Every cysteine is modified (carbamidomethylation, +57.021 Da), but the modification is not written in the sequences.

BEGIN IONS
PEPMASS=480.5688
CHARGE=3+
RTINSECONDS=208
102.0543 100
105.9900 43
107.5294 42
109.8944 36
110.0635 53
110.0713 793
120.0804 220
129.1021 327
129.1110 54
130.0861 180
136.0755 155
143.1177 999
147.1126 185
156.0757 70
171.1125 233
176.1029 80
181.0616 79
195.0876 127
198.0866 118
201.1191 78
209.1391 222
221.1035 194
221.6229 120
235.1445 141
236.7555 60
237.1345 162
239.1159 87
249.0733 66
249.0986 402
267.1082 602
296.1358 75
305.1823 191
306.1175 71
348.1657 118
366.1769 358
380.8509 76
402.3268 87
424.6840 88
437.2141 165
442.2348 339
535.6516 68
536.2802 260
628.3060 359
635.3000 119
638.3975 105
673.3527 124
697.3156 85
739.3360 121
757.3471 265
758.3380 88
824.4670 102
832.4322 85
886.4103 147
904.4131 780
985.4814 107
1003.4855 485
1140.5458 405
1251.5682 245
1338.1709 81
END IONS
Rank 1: AVEHVFEGEHGTK (99%)
Modifications: none
Formula: C63H94N18O21
Calculated monoisotopic mass: 1438.6841 Da
Mass error: +0.3 ppm
Matched intensity: 81%
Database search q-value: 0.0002
Peak annotations: 143.1177: a2, 110.0713: imm H, 904.4131: y8, 267.1082: internal EH, 1003.4855: y9, 1140.5458: y10, 249.0986: internal EH-H2O, 628.3060: y6, 366.1769: internal VEH, 442.2348: y4, 129.1021: y1-H2O, 757.3471: y7, 536.2802: b5, 1251.5682: y11-H2O, 171.1125: b2, 209.1391: internal HV-CO, 120.0804: imm F, 305.1823: y3, 147.1126: y1, 130.0861: y1-NH3, 437.2141: b4, 237.1345: internal HV, 886.4103: y8-H2O, 195.0876: internal HG, 739.3360: y7-H2O, 221.6229: y4^2+, 635.3000: y11^2+, 348.1657: internal VEH-H2O, 985.4814: y9-H2O, 102.0543: imm E, 239.1159: internal EH-CO, 380.8509: y10^3+, 296.1358: internal HGT

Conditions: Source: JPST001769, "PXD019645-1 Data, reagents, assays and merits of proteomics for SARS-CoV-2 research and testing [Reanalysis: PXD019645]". Digest: trypsin. Acquisition instrument: Orbitrap Fusion Lumos.